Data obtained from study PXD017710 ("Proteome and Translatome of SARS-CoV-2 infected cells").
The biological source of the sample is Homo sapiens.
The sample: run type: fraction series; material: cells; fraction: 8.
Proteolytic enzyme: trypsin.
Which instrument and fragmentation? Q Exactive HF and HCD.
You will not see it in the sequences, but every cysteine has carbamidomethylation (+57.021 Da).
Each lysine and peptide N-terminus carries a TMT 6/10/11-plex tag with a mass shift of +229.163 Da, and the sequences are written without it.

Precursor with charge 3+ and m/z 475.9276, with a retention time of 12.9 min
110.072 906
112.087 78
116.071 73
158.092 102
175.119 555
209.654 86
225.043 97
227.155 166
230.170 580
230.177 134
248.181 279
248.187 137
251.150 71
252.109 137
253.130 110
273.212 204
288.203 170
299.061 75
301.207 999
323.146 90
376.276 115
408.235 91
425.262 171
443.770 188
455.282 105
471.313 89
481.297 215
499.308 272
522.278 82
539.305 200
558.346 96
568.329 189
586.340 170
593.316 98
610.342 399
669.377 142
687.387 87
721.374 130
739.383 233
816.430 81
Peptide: APTSTEANHIR (99%)
Formula: C57[13C]4H101N18[15N]O20; Calculated mass: 1424.7575 Da; Bond coverage: 9 of 10; From protein: Nucleolar protein 14 (NOP14, P78316); Location: 674-684; Taxon: Homo sapiens; Order not shown by the fragments: P2-T3
Labelled peaks: b1 301.207 | immonium H 110.072 | intact tag 230.170 | y1 175.119 | y5 610.342 | b3 499.308 | y6 739.383 | b3-H2O 481.297 | a1 273.212 | y4 539.305 | b4-H2O 568.329 | y3 425.262 | y2 288.203 | b4 586.340 | b5-H2O 669.377 | internal NH 252.109 | y6-H2O 721.374 | y1-NH3 158.092 | y5-NH3 593.316 | a4 558.346 | y3-NH3 408.235 | internal ANH 323.146 | a3 471.313 | b5 687.387 | y4-NH3 522.278 | b6 816.430 | immonium R-NH3 112.087 | internal HI 251.150